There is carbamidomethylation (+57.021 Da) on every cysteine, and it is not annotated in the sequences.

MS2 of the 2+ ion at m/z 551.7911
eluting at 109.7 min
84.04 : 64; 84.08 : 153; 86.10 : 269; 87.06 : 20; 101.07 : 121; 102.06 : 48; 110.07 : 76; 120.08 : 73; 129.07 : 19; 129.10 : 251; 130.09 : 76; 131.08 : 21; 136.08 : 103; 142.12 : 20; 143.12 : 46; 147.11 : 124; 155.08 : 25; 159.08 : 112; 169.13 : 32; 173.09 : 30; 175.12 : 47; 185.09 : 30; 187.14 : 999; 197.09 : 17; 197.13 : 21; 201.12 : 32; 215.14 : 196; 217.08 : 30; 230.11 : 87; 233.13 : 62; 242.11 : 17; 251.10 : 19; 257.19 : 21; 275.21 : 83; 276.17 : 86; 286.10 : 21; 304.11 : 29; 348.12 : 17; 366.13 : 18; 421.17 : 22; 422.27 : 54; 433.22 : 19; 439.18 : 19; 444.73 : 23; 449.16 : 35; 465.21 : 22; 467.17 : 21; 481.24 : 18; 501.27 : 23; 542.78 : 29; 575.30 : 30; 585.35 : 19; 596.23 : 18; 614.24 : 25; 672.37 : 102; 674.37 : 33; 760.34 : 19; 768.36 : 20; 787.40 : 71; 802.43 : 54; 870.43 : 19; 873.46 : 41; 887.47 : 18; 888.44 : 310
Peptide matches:
- TGAAGAVLDEAK, probability 0.98
PTMs: none | Molecular formula: C46H79N13O18 | Error: +0.9 ppm | Cleavages seen: 6 of 11 | Organism: Danio rerio | Order taken from the database: T1-G2, G5-A6, L8-A11
Annotated peaks: 84.04 = imm E-H2O; 84.08 = imm K-NH3; 86.10 = imm L/I; 102.06 = imm E; 129.10 = y1-H2O; 130.09 = y1-NH3; 131.08 = a2; 147.11 = y1; 159.08 = b2; 201.12 = y2-NH3; 230.11 = b3; 542.78 = parent-H2O(2+); 575.30 = y5; 674.37 = y6; 802.43 = y8; 873.46 = y9
Looks chimeric with: TLTDSYFKK, charge 2, m/z 551.79; its peaks: 215.14 = b2; 275.21 = y2; 422.27 = y3; 672.37 = y5; 787.40 = y6; 888.44 = y7

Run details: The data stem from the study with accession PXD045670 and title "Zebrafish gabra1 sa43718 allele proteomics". The sample derives from Danio rerio. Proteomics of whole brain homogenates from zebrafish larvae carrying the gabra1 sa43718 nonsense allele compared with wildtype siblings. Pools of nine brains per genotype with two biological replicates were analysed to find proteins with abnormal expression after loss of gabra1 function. Sample conditions: material: whole brain homogenate. Cleavage enzyme: trypsin. Mass spectrometer: Q Exactive.